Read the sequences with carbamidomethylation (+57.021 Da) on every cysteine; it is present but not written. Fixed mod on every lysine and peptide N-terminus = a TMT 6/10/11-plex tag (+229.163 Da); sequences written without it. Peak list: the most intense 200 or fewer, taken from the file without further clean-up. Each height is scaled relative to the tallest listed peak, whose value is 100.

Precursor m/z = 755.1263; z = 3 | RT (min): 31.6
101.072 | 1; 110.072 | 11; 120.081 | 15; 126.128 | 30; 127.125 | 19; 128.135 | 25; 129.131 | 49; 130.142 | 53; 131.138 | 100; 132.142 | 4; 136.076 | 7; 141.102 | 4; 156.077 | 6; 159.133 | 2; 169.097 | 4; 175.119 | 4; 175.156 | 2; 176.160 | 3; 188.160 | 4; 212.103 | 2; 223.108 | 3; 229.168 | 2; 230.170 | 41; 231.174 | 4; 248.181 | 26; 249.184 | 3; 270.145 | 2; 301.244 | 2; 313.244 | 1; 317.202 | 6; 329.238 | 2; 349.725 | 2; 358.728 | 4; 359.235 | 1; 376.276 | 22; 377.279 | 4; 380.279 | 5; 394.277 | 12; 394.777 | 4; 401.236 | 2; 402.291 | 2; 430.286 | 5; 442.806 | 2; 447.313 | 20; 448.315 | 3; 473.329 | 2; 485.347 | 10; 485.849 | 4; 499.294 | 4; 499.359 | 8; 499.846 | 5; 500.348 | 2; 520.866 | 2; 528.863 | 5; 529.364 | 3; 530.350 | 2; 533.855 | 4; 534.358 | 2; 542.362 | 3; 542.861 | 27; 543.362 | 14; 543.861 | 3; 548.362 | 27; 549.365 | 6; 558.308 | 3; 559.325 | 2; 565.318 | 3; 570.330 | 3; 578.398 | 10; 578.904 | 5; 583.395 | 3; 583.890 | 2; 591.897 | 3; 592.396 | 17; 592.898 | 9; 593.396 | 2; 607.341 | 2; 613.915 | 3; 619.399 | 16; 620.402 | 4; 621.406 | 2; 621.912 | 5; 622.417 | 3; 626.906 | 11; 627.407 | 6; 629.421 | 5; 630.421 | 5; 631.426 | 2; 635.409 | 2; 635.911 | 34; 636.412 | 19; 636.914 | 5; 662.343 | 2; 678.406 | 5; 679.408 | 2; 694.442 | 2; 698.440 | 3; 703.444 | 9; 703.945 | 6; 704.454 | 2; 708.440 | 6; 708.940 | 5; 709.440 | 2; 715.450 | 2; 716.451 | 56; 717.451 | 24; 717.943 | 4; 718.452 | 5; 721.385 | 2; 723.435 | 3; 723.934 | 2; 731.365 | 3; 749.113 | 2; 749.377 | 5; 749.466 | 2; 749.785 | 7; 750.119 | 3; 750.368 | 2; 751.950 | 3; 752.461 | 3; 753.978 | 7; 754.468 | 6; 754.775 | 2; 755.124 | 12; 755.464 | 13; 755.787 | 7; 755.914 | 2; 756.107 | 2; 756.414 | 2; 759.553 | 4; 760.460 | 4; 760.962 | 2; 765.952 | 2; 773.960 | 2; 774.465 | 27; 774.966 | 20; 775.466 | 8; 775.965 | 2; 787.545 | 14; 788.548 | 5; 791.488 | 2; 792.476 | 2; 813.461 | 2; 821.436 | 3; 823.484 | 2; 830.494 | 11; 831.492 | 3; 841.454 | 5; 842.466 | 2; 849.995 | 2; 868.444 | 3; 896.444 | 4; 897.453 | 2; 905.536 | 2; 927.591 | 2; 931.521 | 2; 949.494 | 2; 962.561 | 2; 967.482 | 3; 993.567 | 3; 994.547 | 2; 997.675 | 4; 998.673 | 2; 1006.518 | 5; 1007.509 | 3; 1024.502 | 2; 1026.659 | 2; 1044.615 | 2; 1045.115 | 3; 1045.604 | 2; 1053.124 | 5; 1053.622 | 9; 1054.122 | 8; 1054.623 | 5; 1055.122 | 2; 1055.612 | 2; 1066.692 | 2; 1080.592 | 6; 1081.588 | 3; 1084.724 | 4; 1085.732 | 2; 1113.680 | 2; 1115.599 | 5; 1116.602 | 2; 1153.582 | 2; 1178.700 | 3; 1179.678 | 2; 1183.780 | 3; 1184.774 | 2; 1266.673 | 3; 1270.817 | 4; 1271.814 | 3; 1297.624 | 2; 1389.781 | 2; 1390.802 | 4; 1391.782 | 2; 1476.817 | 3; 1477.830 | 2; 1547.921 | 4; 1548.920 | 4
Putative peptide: SLKPISVSYNPATAK
Probability: 0.99
Modified residues: only the fixed ones
Molecular formula: C95[13C]12H178N21[15N]3O28
Calculated mass: 2262.3556 Da
Matched intensity: 68%
Source protein: Carbonic anhydrase 1 (CA1, P00915)
Residues: 44-58
Peptide ends: one end was not made by the enzyme
Residues the ladder does not order: none
Peak annotations: 131.138 [reporter]; 716.451 [y5+]; 130.142 [reporter]; 129.131 [reporter]; 230.170 [cleaved tag]; 635.911 [b8++]; 126.128 [reporter]; 774.465 [b10++]; 548.362 [y3+]; 542.861 [b6++]; 128.135 [reporter]; 717.451 [y5+ M+1]; 376.276 [y1+]; 447.313 [y2+]; 774.966 [b10++ M+1]; 127.125 [reporter]; 636.412 [b8++ M+1]; 592.396 [b7++]; 619.399 [y4+]; 787.545 [b3+]; 543.362 [b6++ M+1]; 755.464 [precursor+++ M+1]; 755.124 [precursor+++]; 394.277 [b3++]; 830.494 [y6+]; 626.906 [b8-H2O++]; 592.898 [b7++ M+1]; 775.466 [b10++ M+2]; 136.076 [imm Y]; 549.365 [y3+ M+1]; 1080.592 [y8+]; 627.407 [b8-H2O++ M+1]; 708.440 [b9-H2O++]; 317.202 [b1+]; 636.914 [b8++ M+2]; 718.452 [y5+ M+2]; 430.286 [b2+]; 788.548 [b3+ M+1]; 708.940 [b9-H2O++ M+1]; 141.102 [int. PA-CO]; 1547.921 [b10+]; 358.728 [y5++]; 169.097 [int. PA]; 1084.724 [b6+]; 377.279 [y1+ M+1]; 620.402 [y4+ M+1]; 997.675 [b5+]; 759.553 [a3+]; 132.142 [reporter M+1]; 231.174 [cleaved tag M+1]; 533.855 [b6-H2O++]; 394.777 [b3++ M+1]; 1270.817 [b8+]; 1548.920 [b10+ M+1]; 993.567 [y7+]; 698.440 [y5-H2O+]; 831.492 [y6+ M+1]; 1081.588 [y8+ M+1]; 583.395 [b7-H2O++]; 448.315 [y2+ M+1]; 1476.817 [y12+]; 1183.780 [b7+]; 543.861 [b6++ M+2]; 1271.814 [b8+ M+1]; 1477.830 [y12+ M+1]; 212.103 [int. NP]; 1085.732 [b6+ M+1]; 813.461 [y6-NH3+]; 530.350 [y3-H2O+]; 402.291 [a2+]; 593.396 [b7++ M+2]; 349.725 [y5-H2O++]; 534.358 [b6-H2O++ M+1]; 442.806 [b4++]; 621.406 [y4+ M+2]; 765.952 [b10-NH3++]; 998.673 [b5+ M+1]; 775.965 [b10++ M+3]; 849.995 [b12-NH3++]; 709.440 [b9-H2O++ M+2]; 270.145 [int. PAT]; 1184.774 [b7+ M+1]

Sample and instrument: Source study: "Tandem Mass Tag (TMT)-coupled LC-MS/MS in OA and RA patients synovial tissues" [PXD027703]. Biological source: Homo sapiens. Sample conditions: run type: fraction series; material: synovial tissue; mixed groups: rheumatoid arthritis pools and osteoarthritis pools; extract: high pH reversed-phase peptide fraction. Digestion: trypsin. Instrument: Q Exactive, HCD.